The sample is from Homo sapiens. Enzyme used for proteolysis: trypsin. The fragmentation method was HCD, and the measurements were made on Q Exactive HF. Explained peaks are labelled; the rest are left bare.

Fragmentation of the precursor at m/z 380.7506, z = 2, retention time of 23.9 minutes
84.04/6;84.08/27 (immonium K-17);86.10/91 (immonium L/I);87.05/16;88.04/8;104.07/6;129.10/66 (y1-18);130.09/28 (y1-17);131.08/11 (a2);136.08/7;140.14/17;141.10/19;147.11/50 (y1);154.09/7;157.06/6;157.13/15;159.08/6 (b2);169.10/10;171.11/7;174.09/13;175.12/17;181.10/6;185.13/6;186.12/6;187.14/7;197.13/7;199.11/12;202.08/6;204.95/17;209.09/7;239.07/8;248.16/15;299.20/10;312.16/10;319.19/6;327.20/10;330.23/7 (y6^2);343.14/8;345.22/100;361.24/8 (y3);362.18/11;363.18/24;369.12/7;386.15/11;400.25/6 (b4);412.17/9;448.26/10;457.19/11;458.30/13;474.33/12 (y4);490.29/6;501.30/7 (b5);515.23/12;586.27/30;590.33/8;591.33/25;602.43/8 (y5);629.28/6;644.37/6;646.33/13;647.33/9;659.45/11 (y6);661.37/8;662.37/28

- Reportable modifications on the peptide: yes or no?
  The answer is no.

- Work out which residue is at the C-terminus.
  That is lysine (K).

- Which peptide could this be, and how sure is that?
  TGKLTLK
Posterior probability: 99%

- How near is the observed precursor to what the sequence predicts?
  m/z calculated: 380.7500. Resulting error: +1.6 ppm.

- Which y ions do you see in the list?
  y1, y3, y4, y5 and y6.

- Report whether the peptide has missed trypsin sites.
  1 found, after K3.

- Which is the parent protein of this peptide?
  Desmoglein-1 (DSG1, Q02413), residues 439 to 445.